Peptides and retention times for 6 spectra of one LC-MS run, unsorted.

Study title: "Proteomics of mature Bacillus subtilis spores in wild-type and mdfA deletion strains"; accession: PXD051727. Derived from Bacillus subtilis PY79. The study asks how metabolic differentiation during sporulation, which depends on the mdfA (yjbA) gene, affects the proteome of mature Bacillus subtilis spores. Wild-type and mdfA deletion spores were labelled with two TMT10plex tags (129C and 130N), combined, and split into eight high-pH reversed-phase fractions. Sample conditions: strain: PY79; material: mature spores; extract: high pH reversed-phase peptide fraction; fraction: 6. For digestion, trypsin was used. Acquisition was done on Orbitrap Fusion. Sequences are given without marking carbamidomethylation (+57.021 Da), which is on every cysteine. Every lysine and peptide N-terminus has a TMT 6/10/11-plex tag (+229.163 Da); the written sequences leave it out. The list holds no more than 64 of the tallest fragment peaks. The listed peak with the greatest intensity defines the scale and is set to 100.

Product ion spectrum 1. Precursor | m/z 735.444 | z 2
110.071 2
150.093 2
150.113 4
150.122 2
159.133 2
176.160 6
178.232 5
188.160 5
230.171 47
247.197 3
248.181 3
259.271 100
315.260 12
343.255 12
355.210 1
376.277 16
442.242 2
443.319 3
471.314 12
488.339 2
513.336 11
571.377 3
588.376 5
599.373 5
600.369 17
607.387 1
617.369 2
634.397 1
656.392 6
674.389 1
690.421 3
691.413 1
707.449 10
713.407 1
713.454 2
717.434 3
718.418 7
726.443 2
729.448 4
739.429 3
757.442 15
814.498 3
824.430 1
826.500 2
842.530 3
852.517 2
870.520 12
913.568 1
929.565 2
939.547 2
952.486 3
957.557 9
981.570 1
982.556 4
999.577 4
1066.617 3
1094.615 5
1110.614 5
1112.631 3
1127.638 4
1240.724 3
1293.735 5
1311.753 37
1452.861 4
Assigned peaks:
376.277 y1
513.336 y2
600.369 y3
713.454 y4
814.498 y5
999.577 y7
1127.638 y8
343.255 b1
471.314 b2
599.373 b3
656.392 b4
757.442 b5
870.520 b6
957.557 b7
1094.615 b8
981.570 y7-H2O
982.556 y7-NH3
1110.614 y8-NH3
739.429 b5-H2O
852.517 b6-H2O
939.547 b7-H2O
315.260 a1
443.319 a2
571.377 a3
729.448 a5
842.530 a6
929.565 a7
1066.617 a8
726.443 precursor-H2O++
110.071 Imm-H
230.171 whole tag
Putative IDs:
- LQQGTISHK [0.99]
Eluted at 30.2 min

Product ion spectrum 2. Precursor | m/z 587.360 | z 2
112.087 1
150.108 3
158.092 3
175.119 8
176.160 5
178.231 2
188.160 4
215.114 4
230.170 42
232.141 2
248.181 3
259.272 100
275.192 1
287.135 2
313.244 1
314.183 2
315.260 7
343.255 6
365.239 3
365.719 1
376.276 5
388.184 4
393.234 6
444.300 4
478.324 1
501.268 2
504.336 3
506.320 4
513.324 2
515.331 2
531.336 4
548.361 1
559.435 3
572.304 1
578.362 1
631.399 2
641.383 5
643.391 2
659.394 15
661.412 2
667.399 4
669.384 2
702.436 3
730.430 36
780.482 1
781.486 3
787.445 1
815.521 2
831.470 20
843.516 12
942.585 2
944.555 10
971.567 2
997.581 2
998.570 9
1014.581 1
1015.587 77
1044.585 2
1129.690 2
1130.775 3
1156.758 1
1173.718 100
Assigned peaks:
175.119 y1
232.141 y2
515.331 y5
643.391 y6
831.470 y8
343.255 b1
444.300 b2
531.336 b3
659.394 b4
730.430 b5
843.516 b6
942.585 b7
158.092 y1-NH3
215.114 y2-NH3
314.183 y3-NH3
513.324 b3-H2O
641.383 b4-H2O
315.260 a1
631.399 a4
702.436 a5
815.521 a6
578.362 precursor-H2O++
1173.718 precursor
287.135 internal SQA
388.184 internal TSQA
112.087 Imm-R-NH3
230.170 whole tag
Putative IDs:
- ITSQAIVGR [0.99]
Eluted at 41.1 min

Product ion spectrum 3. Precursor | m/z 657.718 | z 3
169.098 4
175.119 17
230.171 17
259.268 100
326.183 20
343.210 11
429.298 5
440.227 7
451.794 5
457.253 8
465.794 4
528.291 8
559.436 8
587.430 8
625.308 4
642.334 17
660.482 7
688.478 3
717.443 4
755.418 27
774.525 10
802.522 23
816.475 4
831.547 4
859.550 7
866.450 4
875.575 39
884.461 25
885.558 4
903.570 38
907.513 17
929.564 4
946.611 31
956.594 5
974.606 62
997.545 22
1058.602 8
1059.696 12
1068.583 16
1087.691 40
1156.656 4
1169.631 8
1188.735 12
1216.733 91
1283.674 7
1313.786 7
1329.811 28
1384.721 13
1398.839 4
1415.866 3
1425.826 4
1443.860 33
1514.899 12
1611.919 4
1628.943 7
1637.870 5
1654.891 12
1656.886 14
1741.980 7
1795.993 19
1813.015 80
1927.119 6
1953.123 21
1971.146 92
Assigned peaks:
175.119 y1
343.210 y3
457.253 y4
528.291 y5
642.334 y6
755.418 y7
884.461 y8
997.545 y9
1068.583 y10
1169.631 y11
1283.674 y12
1384.721 y13
587.430 b1
688.478 b2
802.522 b3
903.570 b4
974.606 b5
1087.691 b6
1216.733 b7
1329.811 b8
1443.860 b9
1514.899 b10
1628.943 b11
326.183 y3-NH3
440.227 y4-NH3
625.308 y6-NH3
866.450 y8-H2O
885.558 b4-H2O
956.594 b5-H2O
1611.919 b11-NH3
559.436 a1
660.482 a2
774.525 a3
875.575 a4
946.611 a5
1059.696 a6
1188.735 a7
1415.866 a9
1971.146 precursor
169.098 internal PA
230.171 whole tag
Putative IDs:
- KTNTALELNANPAR [0.99]
Eluted at 40.8 min

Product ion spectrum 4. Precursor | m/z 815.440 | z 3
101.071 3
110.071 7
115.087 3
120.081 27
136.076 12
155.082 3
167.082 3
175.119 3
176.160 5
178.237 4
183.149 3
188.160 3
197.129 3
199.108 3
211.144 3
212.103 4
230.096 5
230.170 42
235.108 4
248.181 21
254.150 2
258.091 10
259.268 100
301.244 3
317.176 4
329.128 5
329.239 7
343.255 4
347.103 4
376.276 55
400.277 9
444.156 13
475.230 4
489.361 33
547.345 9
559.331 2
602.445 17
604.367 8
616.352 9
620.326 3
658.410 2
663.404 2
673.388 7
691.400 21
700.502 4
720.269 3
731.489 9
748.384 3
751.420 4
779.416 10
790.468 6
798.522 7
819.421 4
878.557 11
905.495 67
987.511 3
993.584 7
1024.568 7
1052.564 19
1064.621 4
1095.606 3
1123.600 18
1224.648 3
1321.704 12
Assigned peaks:
376.276 y1
489.361 y2
602.445 y3
731.489 y4
878.557 y5
993.584 y6
1064.621 y7
1224.648 y8
1321.704 y9
329.239 b1
400.277 b2
547.345 b3
604.367 b4
691.400 b5
790.468 b6
905.495 b7
1052.564 b8
1123.600 b9
673.388 b5-H2O
301.244 a1
663.404 a5
1024.568 a8
1095.606 a9
230.096 internal PC-CO
258.091 internal PC
329.128 internal APC
347.103 internal CAD
444.156 internal PCAD
720.269 internal PCADFE
120.081 Imm-F
230.170 whole tag
Putative IDs:
- VAFGSVDFAPCADFELLK [0.99]
Eluted at 108.3 min

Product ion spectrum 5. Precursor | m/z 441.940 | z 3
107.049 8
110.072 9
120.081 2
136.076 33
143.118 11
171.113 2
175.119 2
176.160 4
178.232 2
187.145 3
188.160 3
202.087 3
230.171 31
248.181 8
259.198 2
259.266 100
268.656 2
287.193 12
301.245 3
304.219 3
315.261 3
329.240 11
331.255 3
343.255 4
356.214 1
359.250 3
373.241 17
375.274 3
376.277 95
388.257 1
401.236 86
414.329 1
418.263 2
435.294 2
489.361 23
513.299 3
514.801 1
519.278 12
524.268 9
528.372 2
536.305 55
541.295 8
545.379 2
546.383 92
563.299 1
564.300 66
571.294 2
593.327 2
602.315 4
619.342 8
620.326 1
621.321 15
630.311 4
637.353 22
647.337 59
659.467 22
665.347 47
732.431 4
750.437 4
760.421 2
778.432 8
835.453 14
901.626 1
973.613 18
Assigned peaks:
376.277 y1
489.361 y2
546.383 y3
659.467 y4
287.193 b1
401.236 b2
564.300 b3
665.347 b4
778.432 b5
835.453 b6
359.250 y1-NH3
528.372 y3-H2O
647.337 b4-H2O
760.421 b5-H2O
259.198 a1
373.241 a2
536.305 a3
637.353 a4
750.437 a5
143.118 internal LG-CO
171.113 internal LG
136.076 Imm-Y
230.171 whole tag
Putative IDs:
- GNYTLGIK [0.99]
Eluted at 53.0 min

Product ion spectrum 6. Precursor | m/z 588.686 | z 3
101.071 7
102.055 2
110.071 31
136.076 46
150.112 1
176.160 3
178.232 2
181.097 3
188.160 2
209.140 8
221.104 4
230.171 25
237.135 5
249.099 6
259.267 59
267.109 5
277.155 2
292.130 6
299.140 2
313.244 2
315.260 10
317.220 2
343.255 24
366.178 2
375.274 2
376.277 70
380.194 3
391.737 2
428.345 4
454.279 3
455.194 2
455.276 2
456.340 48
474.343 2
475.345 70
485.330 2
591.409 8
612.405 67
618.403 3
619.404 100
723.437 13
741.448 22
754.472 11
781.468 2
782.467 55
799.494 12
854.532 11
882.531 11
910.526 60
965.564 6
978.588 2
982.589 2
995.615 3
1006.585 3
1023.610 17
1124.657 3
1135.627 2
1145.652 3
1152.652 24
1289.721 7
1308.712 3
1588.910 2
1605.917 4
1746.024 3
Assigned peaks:
376.277 y1
475.345 y2
612.405 y3
741.448 y4
854.532 y5
982.589 y6
1145.652 y7
1308.712 y8
343.255 b1
456.340 b2
619.404 b3
782.467 b4
910.526 b5
1023.610 b6
1152.652 b7
1289.721 b8
723.437 y4-H2O
965.564 y6-NH3
1006.585 b6-NH3
1135.627 b7-NH3
315.260 a1
428.345 a2
591.409 a3
754.472 a4
995.615 a6
1124.657 a7
882.531 precursor++
209.140 internal HV-CO
237.135 internal HV
249.099 internal EH-H2O
267.109 internal EH
277.155 internal IY
292.130 internal YQ
366.178 internal EHV
380.194 internal LEH
455.194 internal YYQ
101.071 Imm-Q
102.055 Imm-E
110.071 Imm-H
136.076 Imm-Y
230.171 whole tag
Putative IDs:
- IIYYQLEHVK [0.99]
Eluted at 68.3 min